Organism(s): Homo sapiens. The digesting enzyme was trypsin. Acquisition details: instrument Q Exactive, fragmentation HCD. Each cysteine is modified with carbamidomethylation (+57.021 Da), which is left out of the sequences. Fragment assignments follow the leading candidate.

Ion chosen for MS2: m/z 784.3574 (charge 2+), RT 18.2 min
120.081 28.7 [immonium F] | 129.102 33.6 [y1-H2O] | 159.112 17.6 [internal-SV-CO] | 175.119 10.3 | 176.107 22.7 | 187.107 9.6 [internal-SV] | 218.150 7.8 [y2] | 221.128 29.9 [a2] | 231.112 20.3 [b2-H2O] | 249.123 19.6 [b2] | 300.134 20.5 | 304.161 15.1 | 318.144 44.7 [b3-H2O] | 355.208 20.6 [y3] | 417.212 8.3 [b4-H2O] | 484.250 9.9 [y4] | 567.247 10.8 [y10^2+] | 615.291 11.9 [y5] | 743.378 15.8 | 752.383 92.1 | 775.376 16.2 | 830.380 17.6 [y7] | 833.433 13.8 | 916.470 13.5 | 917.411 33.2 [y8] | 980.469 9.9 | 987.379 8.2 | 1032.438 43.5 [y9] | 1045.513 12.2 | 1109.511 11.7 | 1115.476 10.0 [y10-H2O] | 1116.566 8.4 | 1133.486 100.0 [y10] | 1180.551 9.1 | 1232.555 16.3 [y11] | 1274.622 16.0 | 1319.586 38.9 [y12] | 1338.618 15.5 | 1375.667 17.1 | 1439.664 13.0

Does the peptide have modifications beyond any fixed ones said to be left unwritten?
No, nothing to report.

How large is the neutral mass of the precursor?
Evaluating 2 × (m/z − 1.00728) gives 1566.700 Da.

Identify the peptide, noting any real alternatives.
FTSVTDSSQMEHAK, probability 0.99

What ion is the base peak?
Ion: y10. m/z: 1133.486. Corresponds to the last 10 residues (TDSSQMEHAK), charge 1+.

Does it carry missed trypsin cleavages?
No missed sites.